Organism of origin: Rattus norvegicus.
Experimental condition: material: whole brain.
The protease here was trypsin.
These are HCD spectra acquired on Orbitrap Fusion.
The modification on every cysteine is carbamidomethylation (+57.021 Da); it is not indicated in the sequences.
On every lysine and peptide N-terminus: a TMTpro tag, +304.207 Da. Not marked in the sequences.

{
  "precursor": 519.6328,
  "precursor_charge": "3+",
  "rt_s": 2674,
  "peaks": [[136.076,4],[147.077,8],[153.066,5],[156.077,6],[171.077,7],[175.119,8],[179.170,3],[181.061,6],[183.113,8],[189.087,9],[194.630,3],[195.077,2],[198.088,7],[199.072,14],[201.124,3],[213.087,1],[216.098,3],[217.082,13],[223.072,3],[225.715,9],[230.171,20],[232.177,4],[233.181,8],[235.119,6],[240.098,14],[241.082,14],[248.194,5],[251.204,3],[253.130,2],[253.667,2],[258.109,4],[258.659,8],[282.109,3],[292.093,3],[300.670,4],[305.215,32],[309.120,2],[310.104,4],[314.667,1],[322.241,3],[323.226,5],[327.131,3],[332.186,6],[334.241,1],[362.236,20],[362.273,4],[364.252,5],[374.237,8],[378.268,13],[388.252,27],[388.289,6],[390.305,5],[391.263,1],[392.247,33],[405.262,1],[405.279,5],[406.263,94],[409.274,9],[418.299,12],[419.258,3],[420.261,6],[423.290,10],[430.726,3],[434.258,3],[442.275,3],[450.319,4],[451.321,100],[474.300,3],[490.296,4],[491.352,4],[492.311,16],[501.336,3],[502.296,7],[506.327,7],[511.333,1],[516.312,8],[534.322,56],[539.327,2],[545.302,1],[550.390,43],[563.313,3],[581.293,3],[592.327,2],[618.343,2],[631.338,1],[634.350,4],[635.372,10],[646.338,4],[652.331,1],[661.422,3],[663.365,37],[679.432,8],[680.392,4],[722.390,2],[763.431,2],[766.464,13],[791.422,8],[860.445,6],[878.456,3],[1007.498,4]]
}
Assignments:
451.321,y1+
550.390,y2+
679.432,y3+
766.464,y4+
406.263,b1+
534.322,b2+
663.365,b3+
791.422,b4+
878.456,b5+
1007.498,b6+
661.422,y3-H2O+
516.312,b2-H2O+
646.338,b3-NH3+
860.445,b5-H2O+
378.268,a1+
506.327,a2+
635.372,a3+
763.431,a4+
189.087,internal-SE-CO
198.088,internal-QS-H2O
199.072,internal-SE-H2O
216.098,internal-QS
217.082,internal-SE
240.098,internal-QE-H2O
258.109,internal-QE
305.215,intact tag
Interpretation: TQEQSEVK
Probability correct: 0.99
Elemental formula: C54[13C]14H115N13[15N]4O23; Intensity explained: 55%; Bond coverage: 7 of 7; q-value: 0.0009; From protein: Solute carrier family 39 member 10 (Slc39a10, D4A517); Protein's organism: Rattus norvegicus; Observed mass: 1555.877 Da